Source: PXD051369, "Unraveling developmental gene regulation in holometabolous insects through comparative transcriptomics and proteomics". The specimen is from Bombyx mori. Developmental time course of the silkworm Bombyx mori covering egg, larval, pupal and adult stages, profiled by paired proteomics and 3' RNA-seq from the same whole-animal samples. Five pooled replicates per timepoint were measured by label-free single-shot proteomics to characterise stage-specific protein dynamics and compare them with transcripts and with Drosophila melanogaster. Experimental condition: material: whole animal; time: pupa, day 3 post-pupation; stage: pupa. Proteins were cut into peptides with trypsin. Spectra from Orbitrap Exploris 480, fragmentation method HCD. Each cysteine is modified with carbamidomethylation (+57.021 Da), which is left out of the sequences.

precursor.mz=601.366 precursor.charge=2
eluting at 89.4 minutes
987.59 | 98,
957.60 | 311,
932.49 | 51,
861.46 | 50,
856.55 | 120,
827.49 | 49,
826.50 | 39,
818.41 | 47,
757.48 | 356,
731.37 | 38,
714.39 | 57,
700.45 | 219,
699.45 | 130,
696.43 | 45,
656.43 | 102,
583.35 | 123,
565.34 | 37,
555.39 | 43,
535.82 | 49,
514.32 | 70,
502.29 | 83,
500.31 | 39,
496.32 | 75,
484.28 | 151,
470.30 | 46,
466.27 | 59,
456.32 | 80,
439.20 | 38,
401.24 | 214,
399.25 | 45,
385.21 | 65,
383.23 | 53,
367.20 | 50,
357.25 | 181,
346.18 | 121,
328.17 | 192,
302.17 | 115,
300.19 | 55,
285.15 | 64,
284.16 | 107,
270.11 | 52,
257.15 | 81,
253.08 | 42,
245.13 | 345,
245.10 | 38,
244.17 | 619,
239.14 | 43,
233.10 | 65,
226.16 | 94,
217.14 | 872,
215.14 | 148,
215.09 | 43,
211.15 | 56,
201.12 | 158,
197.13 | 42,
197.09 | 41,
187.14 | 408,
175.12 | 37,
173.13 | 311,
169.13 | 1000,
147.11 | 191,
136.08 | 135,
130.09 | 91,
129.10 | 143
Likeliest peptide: LMTVTTVVLPK, very high
Modified residues: none
Monoisotopic mass: 1200.7152 Da
Explained intensity: 57%
Cleavages seen: 9 of 10
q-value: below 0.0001
Measured neutral mass: 1200.717 Da
Annotation: 129.10 y_1-H2O; 130.09 y_1-NH3; 147.11 y_1; 173.13 internal-TV-CO; 201.12 internal-TV; 211.15 internal-LP; 215.09 internal-MT-H2O; 217.14 a_2; 226.16 y_2-H2O; 233.10 internal-MT; 244.17 y_2; 245.13 b_2; 284.16 internal-TVT-H2O; 300.19 internal-TVV; 302.17 internal-TVT; 328.17 b_3-H2O; 346.18 b_3; 357.25 y_3; 401.24 internal-VTTV; 456.32 y_4; 470.30 y_9-H2O++; 535.82 y_10-H2O++; 555.39 y_5; 656.43 y_6; 757.48 y_7; 856.55 y_8; 957.60 y_9